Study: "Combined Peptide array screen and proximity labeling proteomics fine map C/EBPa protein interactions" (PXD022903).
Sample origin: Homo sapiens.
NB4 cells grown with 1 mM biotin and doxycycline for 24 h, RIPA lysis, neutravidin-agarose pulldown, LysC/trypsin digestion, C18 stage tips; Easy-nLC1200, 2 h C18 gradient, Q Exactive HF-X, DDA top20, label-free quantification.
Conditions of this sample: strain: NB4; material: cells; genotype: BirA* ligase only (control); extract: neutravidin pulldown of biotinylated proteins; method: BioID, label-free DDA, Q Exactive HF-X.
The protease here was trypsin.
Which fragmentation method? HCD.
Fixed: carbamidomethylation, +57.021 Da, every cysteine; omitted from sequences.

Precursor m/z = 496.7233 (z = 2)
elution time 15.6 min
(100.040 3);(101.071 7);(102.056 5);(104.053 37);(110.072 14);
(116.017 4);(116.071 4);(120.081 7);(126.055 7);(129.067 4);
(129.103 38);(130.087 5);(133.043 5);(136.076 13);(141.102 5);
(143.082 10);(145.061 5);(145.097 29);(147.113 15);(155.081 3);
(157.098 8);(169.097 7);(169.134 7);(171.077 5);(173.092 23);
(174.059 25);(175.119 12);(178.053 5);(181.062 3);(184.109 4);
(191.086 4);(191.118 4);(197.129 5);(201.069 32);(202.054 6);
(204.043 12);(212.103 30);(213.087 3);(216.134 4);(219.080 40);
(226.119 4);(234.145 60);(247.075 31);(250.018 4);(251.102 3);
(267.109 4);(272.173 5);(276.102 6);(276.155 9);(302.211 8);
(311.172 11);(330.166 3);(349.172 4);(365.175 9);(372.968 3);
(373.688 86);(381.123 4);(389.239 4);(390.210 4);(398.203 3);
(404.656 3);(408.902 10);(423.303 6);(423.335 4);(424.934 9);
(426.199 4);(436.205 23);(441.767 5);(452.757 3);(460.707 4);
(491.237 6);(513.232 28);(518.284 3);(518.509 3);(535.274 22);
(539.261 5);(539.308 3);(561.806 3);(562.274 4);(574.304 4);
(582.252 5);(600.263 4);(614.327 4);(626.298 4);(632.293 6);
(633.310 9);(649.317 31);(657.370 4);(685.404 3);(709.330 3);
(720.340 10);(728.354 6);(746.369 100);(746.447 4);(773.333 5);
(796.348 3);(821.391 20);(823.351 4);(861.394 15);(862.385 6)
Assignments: 104.053 is imm. M, 129.103 is y1-H2O, 130.087 is y1-NH3, 147.113 is y1, 184.109 is int(PN-CO), 212.103 is int(PN), 213.087 is int(DP), 216.134 is y2-H2O, 219.080 is a2, 234.145 is y2, 247.075 is b2, 311.172 is int(PNV), 349.172 is y3, 365.175 is y7-NH3 2+, 373.688 is y7 2+, 398.203 is int(PNVS), 426.199 is int(DPNV), 436.205 is y4, 513.232 is int(PNVSD), 535.274 is y5, 600.263 is int(PNVSDS), 632.293 is y6-NH3, 649.317 is y6, 728.354 is y7-H2O, 746.369 is y7, 861.394 is y8
Peptide candidates:
1. MDPNVSDSK: 99%
Theoretical neutral mass: 991.4281 Da | Precursor error: +4.0 ppm | Cleavages seen: 8 of 8 | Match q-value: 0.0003